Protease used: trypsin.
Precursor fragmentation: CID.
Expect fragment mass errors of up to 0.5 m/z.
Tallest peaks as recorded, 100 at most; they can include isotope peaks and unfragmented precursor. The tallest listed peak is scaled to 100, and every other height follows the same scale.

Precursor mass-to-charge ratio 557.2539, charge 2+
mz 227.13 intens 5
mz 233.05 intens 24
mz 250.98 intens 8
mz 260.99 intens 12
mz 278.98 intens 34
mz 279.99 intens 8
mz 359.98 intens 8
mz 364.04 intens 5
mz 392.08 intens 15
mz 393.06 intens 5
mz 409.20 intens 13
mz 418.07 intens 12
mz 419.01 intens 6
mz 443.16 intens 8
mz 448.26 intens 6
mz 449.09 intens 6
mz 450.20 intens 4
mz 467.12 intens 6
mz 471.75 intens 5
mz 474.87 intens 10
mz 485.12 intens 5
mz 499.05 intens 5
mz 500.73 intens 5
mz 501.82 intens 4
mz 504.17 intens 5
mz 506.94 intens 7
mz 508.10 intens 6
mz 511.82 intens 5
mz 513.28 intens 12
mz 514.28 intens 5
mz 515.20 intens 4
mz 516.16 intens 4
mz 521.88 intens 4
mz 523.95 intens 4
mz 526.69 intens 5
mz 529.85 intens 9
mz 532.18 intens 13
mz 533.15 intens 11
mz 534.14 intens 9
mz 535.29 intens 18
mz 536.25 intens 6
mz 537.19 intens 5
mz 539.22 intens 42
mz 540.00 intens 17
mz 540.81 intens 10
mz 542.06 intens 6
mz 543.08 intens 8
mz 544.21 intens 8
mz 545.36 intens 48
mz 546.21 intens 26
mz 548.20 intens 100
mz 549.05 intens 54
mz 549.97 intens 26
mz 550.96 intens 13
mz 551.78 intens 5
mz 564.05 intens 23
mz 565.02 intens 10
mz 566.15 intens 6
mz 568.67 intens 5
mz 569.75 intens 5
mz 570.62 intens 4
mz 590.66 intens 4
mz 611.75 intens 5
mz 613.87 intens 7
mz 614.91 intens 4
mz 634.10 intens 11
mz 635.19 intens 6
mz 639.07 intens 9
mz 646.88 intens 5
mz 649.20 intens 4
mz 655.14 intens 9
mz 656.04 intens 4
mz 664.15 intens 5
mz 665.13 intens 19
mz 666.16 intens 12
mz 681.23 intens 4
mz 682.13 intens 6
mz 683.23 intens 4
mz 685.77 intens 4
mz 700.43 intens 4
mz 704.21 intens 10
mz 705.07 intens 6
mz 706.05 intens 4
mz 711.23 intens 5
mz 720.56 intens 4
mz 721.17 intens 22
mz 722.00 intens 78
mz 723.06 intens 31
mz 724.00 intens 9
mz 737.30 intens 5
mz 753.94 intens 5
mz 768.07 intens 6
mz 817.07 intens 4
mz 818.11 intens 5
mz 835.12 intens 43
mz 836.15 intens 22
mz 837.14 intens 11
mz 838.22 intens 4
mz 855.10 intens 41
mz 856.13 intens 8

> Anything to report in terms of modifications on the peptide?
No, there is none to report.

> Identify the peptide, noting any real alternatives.
YDIGTGFGHF, near certain

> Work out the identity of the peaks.
  359.98 y3
  506.94 y4
  564.05 y5
  665.13 y6
  722.00 y7
  835.12 y8
  418.07 y8++
  278.98 b2
  392.08 b3
  704.21 y7-H2O
  260.99 b2-H2O
  532.18 b5-H2O
  250.98 a2
  364.04 a3
  548.20 p-H2O++
  393.06 b3 13C
  565.02 y5 13C
  705.07 y7-H2O 13C
  723.06 y7 13C
  836.15 y8 13C

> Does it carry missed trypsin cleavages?
Zero.

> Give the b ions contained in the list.
b2 and b3.

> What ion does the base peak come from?
mz=548.20; ion=p-H2O++; description=the whole peptide after loss of water